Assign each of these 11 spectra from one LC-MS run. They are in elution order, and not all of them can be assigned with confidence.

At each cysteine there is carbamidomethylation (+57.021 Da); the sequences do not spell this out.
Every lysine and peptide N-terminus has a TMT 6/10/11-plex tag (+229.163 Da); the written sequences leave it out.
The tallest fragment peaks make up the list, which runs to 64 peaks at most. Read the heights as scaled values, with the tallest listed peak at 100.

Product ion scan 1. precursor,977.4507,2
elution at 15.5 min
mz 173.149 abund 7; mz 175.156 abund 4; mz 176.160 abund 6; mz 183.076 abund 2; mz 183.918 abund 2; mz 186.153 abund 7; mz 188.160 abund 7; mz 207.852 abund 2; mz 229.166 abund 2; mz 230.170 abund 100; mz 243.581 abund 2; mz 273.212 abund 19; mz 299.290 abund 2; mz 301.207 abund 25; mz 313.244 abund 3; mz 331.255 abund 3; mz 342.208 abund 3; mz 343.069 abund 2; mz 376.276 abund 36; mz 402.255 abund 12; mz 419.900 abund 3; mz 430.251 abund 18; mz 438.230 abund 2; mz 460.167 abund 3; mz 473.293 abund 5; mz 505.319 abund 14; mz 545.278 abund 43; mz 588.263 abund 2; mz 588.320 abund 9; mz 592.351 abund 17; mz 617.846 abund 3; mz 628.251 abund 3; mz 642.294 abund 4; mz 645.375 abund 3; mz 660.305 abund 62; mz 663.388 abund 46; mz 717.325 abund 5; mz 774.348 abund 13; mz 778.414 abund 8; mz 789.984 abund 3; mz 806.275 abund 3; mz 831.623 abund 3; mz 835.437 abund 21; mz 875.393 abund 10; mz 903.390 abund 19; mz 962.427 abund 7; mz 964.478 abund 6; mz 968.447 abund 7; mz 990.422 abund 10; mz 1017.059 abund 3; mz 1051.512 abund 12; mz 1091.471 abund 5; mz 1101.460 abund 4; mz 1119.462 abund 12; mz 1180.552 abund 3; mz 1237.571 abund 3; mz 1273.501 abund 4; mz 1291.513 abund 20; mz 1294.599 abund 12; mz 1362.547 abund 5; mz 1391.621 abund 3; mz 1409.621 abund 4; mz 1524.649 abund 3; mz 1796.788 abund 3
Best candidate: AEDDGGESEGDASEK (99%)
Modified residues: only the fixed ones
Calculated mass: 1952.8853 Da
Precursor mass error: +0.8 ppm
Bond coverage: 14 of 14
Interpreted peaks: 230.170 intact tag, 660.305 b4, 663.388 y4, 545.278 b3, 376.276 y1, 301.207 b1, 835.437 y6, 1291.513 b11, 273.212 a1, 903.390 b7, 430.251 b2, 592.351 y3, 505.319 y2, 774.348 b6, 1051.512 y8, 1119.462 b9, 402.255 a2, 1294.599 y11, 875.393 a7, 990.422 b8, 778.414 y5, 968.447 prec-H2O++, 962.427 a8, 964.478 y7, 1362.547 b12, 717.325 b5, 1091.471 a9, 1101.460 b9-H2O, 1409.621 y12, 642.294 b4-H2O, 1273.501 b11-H2O, 1237.571 y10, 1180.552 y9, 645.375 y4-H2O, 1524.649 y13, 1391.621 y12-H2O

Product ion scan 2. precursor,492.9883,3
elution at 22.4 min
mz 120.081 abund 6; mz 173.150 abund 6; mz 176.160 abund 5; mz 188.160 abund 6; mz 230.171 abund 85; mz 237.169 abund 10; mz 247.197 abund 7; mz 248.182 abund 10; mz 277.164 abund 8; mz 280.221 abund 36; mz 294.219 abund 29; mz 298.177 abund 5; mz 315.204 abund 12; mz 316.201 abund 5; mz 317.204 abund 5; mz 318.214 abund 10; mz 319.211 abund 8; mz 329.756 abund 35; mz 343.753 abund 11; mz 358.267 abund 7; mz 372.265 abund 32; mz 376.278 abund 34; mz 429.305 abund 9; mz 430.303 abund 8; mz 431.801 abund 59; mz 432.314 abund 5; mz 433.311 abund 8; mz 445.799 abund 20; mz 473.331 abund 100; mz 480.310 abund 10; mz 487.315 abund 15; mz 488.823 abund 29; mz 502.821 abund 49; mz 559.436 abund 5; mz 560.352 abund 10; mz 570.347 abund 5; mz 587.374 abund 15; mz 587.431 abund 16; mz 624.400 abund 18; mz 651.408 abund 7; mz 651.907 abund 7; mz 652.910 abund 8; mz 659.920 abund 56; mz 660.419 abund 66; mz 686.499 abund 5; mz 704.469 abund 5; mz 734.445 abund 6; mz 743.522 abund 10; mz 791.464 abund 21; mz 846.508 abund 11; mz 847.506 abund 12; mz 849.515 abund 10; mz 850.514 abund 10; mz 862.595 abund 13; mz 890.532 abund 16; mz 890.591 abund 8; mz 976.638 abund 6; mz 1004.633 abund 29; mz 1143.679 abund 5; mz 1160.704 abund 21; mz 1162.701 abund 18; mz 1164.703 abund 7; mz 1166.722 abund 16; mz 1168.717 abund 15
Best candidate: KVGFNPK (99%)
Modified residues: only the fixed ones
Calculated mass: 1475.9433 Da
Precursor mass error: -0.1 ppm
Bond coverage: 6 of 6
Interpreted peaks: 473.331 y2, 230.171 intact tag, 502.821 b5++, 376.278 y1, 372.265 b3++, 294.219 b1++, 1004.633 b5, 791.464 y5, 445.799 b4++, 890.532 y6, 587.431 b1, 487.315 prec-NH3+++, 587.374 y3, 862.595 a4, 343.753 b2++, 237.169 y2++, 743.522 b3, 890.591 b4, 358.267 y1-H2O, 976.638 a5, 734.445 y4, 120.081 F immonium, 686.499 b2, 559.436 a1, 570.347 y3-NH3

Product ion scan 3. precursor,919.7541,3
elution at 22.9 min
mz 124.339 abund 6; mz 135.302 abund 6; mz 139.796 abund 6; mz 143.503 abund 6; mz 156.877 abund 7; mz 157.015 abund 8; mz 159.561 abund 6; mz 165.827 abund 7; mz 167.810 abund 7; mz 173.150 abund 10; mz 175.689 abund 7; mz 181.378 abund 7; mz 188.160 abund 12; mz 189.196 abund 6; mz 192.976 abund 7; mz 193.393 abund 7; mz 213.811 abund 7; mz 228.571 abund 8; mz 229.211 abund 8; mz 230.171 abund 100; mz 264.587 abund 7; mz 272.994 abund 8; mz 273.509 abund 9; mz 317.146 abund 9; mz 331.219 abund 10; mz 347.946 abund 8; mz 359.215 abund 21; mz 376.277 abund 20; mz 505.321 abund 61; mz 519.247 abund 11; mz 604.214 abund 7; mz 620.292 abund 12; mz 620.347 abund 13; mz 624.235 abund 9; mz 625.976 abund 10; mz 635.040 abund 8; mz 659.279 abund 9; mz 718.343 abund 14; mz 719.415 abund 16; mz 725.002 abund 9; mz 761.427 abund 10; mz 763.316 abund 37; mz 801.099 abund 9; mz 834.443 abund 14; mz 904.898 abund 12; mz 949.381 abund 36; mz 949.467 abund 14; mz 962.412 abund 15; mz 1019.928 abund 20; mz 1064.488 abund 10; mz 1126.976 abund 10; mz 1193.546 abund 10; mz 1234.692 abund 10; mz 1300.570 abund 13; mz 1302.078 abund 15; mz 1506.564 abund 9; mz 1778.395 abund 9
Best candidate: ECEDADEKEEDDDVDEK (99%)
Modified residues: only the fixed ones
Calculated mass: 2756.2427 Da
Precursor mass error: -0.8 ppm
Bond coverage: 12 of 16
Interpreted peaks: 230.171 intact tag, 505.321 y2, 763.316 b4, 949.381 b6, 359.215 b1, 376.277 y1, 1019.928 b13++, 719.415 y4, 962.412 b12++, 718.343 b8++, 949.467 y6, 834.443 y5, 620.347 y3, 904.898 b11++, 620.292 a3, 519.247 b2, 1126.976 b15++, 331.219 a1, 1193.546 y8

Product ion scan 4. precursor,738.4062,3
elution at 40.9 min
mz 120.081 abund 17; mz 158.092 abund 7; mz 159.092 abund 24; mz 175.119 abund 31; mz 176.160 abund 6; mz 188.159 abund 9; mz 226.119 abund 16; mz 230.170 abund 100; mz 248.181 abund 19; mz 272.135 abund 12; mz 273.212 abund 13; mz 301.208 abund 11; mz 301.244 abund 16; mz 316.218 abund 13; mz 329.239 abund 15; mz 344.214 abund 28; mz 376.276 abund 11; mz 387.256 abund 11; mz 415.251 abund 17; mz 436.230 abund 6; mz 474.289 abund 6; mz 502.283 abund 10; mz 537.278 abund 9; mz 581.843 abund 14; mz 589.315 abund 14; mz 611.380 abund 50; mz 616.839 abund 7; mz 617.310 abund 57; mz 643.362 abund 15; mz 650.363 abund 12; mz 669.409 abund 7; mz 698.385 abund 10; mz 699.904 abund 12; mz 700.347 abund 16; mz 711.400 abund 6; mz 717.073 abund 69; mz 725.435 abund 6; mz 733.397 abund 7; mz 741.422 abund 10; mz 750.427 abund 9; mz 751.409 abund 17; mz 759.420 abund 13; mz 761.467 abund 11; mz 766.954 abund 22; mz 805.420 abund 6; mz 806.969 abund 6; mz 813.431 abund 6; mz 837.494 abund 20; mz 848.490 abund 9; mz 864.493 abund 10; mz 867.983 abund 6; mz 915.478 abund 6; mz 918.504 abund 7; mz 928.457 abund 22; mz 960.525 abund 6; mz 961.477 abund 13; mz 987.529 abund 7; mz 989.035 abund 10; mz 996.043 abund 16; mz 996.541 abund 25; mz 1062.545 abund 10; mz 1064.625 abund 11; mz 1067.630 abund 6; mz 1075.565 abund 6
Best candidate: NASDM[+15.9949]IDKLTLTFNR (99%)
Modified residues: oxidation on M5
Calculated mass: 2212.1927 Da
Precursor mass error: +1.8 ppm
Bond coverage: 12 of 14
Interpreted peaks: 230.170 intact tag, 717.073 prec-CH4SO+++, 617.310 b4, 611.380 y8++, 175.119 y1, 344.214 b1, 928.457 b7-CH4SO, 120.081 F immonium, 415.251 b2, 751.409 y6, 700.347 b5-CH4SO, 589.315 a4, 316.218 a1, 650.363 y5, 272.135 y2-NH3, 387.256 a2, 864.493 y7, 502.283 b3, 537.278 y4, 733.397 y6-H2O, 158.092 y1-NH3, 813.431 b6-CH4SO, 436.230 y3, 474.289 a3, 725.435 y10++

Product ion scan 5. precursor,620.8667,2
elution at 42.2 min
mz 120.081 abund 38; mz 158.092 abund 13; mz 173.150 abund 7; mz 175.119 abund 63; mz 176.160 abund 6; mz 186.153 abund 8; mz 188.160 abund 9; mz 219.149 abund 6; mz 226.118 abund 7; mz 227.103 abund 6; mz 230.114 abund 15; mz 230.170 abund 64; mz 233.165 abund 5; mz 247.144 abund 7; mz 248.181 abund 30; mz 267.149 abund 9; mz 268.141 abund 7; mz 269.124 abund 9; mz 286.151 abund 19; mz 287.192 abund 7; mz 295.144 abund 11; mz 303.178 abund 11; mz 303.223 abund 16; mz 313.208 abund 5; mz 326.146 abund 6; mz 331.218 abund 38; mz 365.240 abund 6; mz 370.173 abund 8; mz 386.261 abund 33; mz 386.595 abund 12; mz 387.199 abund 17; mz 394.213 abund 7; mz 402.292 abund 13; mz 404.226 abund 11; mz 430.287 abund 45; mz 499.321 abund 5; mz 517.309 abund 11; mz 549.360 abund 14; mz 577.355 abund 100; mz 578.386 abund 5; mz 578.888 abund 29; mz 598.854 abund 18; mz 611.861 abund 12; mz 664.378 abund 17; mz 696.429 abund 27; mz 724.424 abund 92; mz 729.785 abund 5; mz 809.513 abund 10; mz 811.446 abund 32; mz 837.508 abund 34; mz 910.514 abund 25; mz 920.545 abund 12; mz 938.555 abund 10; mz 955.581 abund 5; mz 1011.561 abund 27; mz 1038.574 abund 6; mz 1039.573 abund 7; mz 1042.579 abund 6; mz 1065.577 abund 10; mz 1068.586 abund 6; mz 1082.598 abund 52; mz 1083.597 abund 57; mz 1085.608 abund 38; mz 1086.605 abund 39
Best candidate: TVFFLTQR (99%)
Modified residues: only the fixed ones
Calculated mass: 1239.7178 Da
Precursor mass error: +0.8 ppm
Bond coverage: 7 of 7
Interpreted peaks: 577.355 b3, 724.424 b4, 230.170 intact tag, 175.119 y1, 430.287 b2, 120.081 F immonium, 331.218 b1, 837.508 b5, 811.446 y6, 696.429 a4, 910.514 y7, 286.151 y2-NH3, 387.199 y3-NH3, 664.378 y5, 303.223 a1, 230.114 int(TQ), 549.360 a3, 158.092 y1-NH3, 402.292 a2, 611.861 prec-H2O++, 920.545 b6-H2O, 295.144 int(FF), 517.309 y4, 303.178 y2, 404.226 y3, 938.555 b6, 809.513 a5, 267.149 int(FF-CO), 394.213 int(VFF), 247.144 int(VF), 219.149 int(VF-CO)

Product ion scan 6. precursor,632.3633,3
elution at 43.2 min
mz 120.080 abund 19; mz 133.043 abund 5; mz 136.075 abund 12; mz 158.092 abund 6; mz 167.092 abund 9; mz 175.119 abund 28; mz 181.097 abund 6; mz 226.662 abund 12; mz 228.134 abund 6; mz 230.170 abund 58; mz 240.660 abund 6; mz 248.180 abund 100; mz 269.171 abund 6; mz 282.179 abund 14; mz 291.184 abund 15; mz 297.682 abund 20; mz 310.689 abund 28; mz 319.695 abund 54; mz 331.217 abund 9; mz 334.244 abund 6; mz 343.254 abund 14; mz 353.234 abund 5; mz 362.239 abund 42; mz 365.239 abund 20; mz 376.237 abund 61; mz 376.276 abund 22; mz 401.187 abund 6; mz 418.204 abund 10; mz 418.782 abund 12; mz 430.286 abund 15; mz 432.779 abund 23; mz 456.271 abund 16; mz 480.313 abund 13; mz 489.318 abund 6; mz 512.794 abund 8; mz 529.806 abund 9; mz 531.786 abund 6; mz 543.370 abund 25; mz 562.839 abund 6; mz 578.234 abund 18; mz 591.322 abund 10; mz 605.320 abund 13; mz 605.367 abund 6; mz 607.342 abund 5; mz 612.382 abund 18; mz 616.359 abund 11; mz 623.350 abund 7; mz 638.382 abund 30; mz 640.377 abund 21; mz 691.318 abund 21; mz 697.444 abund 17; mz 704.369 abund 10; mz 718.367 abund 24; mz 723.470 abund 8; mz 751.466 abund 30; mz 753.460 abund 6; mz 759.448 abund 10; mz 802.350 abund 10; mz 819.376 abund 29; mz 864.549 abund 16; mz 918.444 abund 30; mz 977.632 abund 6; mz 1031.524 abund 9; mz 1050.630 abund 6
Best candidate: LHTGLLLVQLCGGER (99%)
Modified residues: only the fixed ones
Calculated mass: 1894.0661 Da
Precursor mass error: +1.0 ppm
Bond coverage: 13 of 14
Interpreted peaks: 376.237 b5++, 230.170 intact tag, 319.695 b4++, 751.466 b5, 638.382 b4, 918.444 y8, 819.376 y7, 175.119 y1, 310.689 b4-H2O++, 432.779 b6++, 691.318 y6, 578.234 y5, 864.549 b6, 291.184 b3++, 282.179 b3-H2O++, 343.254 b1, 480.313 b2, 802.350 y7-NH3, 418.204 y4, 1031.524 y9, 723.470 a5, 240.660 b2++, 181.097 y3++, 977.632 b7, 158.092 y1-NH3, 228.134 int(VQ), 489.318 b7++, 401.187 y7-H2O++, 133.043 C(cam) immonium

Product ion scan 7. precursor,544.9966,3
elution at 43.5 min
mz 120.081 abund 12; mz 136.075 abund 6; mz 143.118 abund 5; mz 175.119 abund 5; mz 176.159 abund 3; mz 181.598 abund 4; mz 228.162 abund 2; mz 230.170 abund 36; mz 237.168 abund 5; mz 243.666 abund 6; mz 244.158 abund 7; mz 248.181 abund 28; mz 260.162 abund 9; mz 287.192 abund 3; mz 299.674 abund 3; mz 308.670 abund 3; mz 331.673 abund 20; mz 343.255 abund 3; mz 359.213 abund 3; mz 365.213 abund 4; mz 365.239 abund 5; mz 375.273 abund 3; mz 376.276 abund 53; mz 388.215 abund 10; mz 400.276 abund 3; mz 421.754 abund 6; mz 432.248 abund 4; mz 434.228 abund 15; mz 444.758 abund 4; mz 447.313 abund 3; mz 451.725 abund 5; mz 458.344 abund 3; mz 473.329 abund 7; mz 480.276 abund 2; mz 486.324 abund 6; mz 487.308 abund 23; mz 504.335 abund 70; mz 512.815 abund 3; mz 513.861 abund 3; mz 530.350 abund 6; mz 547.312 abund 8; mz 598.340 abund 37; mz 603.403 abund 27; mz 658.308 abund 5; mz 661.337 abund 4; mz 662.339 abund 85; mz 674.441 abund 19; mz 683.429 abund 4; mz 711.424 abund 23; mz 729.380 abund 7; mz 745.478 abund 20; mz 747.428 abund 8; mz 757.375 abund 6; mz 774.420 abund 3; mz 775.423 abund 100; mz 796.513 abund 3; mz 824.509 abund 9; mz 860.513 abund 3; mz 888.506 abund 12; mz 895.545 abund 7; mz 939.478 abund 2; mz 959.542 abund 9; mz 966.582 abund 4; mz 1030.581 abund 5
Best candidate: GM[+15.9949]IDLIAAVQK (99%)
Modified residues: oxidation on M2
Calculated mass: 1631.9686 Da
Precursor mass error: -0.4 ppm
Bond coverage: 10 of 10
Interpreted peaks: 775.423 b5, 662.339 b4, 504.335 y2, 376.276 y1, 598.340 b4-CH4SO, 230.170 intact tag, 603.403 y3, 487.308 y2-NH3, 711.424 b5-CH4SO, 745.478 y5, 674.441 y4, 434.228 b2, 888.506 b6, 824.509 b6-CH4SO, 959.542 b7, 747.428 a5, 547.312 b3, 244.158 y2-NH3++, 895.545 b7-CH4SO, 486.324 y7++, 1030.581 b8, 966.582 b8-CH4SO, 287.192 b1, 860.513 a6

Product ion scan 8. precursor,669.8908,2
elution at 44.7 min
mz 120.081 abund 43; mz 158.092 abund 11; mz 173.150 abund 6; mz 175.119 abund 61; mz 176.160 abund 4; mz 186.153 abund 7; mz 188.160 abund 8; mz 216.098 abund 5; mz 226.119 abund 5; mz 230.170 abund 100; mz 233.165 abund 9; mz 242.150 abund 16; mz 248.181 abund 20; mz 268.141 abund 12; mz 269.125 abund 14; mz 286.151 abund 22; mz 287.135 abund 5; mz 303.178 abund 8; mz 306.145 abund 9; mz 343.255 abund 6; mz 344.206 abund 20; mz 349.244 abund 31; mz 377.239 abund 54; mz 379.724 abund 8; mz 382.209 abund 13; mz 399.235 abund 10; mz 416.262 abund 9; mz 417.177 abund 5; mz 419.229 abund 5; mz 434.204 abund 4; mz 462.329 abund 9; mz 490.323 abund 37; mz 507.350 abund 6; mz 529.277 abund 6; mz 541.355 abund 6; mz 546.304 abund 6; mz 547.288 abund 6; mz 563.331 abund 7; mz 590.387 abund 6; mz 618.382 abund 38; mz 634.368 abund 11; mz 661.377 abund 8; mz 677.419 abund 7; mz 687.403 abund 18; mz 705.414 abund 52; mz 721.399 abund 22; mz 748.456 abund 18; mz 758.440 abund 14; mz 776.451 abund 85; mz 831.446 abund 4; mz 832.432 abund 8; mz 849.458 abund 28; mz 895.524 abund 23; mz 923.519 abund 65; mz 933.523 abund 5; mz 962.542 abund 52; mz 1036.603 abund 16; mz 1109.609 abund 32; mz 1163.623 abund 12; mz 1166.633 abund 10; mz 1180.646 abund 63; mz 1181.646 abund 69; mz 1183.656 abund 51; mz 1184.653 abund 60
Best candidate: FLQSAFLQR (99%)
Modified residues: only the fixed ones
Calculated mass: 1337.7659 Da
Precursor mass error: +0.9 ppm
Bond coverage: 8 of 8
Interpreted peaks: 230.170 intact tag, 776.451 b5, 923.519 b6, 175.119 y1, 377.239 b1, 962.542 y8, 705.414 b4, 120.081 F immonium, 618.382 b3, 490.323 b2, 349.244 a1, 849.458 y7, 895.524 a6, 721.399 y6, 286.151 y2-NH3, 748.456 a5, 687.403 b4-H2O, 242.150 int(LQ), 1036.603 b7, 269.125 int(QSA-H2O), 758.440 b5-H2O, 634.368 y5, 158.092 y1-NH3, 399.235 y3-NH3, 462.329 a2, 306.145 int(SAF), 416.262 y3, 303.178 y2, 661.377 prec-NH3++, 832.432 y7-NH3, 563.331 y4, 677.419 a4, 590.387 a3, 546.304 y4-NH3, 419.229 int(SAFL), 216.098 int(QS), 287.135 int(QSA), 434.204 int(QSAF), 831.446 y7-H2O

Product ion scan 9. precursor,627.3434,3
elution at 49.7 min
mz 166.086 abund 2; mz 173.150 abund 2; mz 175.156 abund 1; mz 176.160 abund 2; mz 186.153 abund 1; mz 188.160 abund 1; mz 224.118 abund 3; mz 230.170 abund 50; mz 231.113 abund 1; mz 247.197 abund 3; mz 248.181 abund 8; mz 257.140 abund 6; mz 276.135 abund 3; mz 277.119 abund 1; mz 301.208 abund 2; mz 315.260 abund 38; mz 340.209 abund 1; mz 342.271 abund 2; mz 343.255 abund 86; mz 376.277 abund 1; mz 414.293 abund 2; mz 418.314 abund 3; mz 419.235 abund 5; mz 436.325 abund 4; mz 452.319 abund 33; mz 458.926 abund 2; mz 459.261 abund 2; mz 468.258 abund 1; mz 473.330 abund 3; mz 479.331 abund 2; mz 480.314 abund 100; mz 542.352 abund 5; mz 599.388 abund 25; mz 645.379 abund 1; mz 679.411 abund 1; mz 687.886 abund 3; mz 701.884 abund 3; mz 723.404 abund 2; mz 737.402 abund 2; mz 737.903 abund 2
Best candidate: TINSWMNTMVPK (60%)
Interpreted peaks: 230.170 intact tag, 473.330 y2, 645.379 b4, 376.277 y1

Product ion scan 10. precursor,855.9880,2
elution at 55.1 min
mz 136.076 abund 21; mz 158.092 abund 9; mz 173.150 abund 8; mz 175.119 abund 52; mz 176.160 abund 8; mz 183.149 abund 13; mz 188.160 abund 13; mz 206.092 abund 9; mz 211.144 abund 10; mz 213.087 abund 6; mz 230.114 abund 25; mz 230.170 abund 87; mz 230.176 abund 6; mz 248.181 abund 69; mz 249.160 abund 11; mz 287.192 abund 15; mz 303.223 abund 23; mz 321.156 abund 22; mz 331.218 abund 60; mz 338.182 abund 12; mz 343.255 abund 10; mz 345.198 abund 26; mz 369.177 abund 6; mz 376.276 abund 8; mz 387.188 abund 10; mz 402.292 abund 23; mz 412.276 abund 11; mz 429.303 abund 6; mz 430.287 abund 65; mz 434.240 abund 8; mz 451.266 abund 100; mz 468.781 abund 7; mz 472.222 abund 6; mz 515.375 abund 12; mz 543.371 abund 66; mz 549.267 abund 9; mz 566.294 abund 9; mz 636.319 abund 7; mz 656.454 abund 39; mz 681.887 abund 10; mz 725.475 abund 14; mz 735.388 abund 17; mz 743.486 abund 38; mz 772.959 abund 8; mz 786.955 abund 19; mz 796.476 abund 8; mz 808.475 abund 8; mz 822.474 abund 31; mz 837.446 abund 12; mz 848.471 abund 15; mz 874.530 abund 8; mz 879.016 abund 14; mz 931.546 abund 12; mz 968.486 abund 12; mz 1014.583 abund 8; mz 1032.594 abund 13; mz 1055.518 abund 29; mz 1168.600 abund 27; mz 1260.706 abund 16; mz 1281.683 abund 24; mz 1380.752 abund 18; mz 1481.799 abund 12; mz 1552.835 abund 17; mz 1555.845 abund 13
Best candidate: TVLLSMGTIDLYR (99%)
Modified residues: only the fixed ones
Calculated mass: 1709.9589 Da
Precursor mass error: +1.5 ppm
Bond coverage: 12 of 12
Interpreted peaks: 451.266 y3, 230.170 intact tag, 543.371 b3, 430.287 b2, 331.218 b1, 175.119 y1, 656.454 b4, 743.486 b5, 1055.518 y9, 1168.600 y10, 1281.683 y11, 303.223 a1, 402.292 a2, 321.156 y2-NH3, 136.076 Y immonium, 1380.752 y12, 1260.706 b10, 725.475 b5-H2O, 1032.594 b8, 931.546 b7, 968.486 y8, 515.375 a3, 338.182 y2, 837.446 y7, 412.276 b2-H2O, 387.188 int(GTID), 158.092 y1-NH3, 566.294 y4, 549.267 y4-NH3, 874.530 b6, 434.240 y3-NH3, 1014.583 b8-H2O

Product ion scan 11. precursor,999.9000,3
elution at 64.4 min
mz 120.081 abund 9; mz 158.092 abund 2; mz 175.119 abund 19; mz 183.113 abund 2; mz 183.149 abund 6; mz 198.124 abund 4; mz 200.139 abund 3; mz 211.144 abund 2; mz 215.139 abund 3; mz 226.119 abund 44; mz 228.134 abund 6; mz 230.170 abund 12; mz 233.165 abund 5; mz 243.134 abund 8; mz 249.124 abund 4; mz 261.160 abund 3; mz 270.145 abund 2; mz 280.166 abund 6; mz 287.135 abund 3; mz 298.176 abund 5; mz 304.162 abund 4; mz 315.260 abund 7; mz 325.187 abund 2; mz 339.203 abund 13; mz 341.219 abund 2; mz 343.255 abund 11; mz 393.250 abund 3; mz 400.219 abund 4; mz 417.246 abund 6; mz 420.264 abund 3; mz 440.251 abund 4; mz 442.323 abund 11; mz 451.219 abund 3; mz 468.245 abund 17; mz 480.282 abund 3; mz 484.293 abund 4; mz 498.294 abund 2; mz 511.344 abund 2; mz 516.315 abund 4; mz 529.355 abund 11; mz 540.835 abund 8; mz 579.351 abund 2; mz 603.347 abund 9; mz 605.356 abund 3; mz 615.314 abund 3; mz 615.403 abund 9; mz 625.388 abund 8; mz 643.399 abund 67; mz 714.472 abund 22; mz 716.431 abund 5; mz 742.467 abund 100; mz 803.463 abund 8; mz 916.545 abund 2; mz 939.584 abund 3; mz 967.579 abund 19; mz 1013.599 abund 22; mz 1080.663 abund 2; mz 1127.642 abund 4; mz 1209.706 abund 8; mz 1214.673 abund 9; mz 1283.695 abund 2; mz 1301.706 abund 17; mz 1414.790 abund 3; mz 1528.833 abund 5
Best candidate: IVSNVPQLEFLNLSSNPLSLSVLER (99%)
Modified residues: only the fixed ones
Calculated mass: 2996.6749 Da
Precursor mass error: +1.1 ppm
Bond coverage: 22 of 24
Interpreted peaks: 742.467 b5, 643.399 b4, 226.119 int(PQ), 714.472 a5, 1013.599 y9, 967.579 b7, 175.119 y1, 1301.706 y12, 468.245 int(PQLE), 339.203 int(PQL), 230.170 intact tag, 442.323 b2, 343.255 b1, 529.355 b3, 120.081 F immonium, 615.403 a4, 603.347 y5, 1214.673 y11, 625.388 b4-H2O, 803.463 y7, 1209.706 b9, 243.134 int(LE), 315.260 a1, 228.134 int(LN), 417.246 y3, 183.149 int(PL-CO), 280.166 int(PLS-H2O), 716.431 y6, 298.176 int(PLS), 233.165 int(FL-CO), 1528.833 y14, 516.315 y4, 1127.642 y10, 198.124 int(PQ-CO), 400.219 y3-NH3, 304.162 y2, 200.139 int(LN-CO), 1414.790 y13, 215.139 int(LE-CO), 615.314 int(PQLEF), 939.584 a7, 287.135 y2-NH3, 261.160 int(FL), 916.545 y8, 498.294 int(PLSLS), 325.187 int(VPQ), 511.344 b3-H2O, 1080.663 b8, 158.092 y1-NH3, 211.144 int(PL), 1283.695 y12-H2O, 341.219 int(LNL)

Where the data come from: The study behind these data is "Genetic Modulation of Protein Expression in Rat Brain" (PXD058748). The sample under study is from Rattus norvegicus. Sample conditions: material: whole brain. Proteins were proteolysed with trypsin. The peptide ions were fragmented by HCD; the mass spectrometer was Orbitrap Fusion.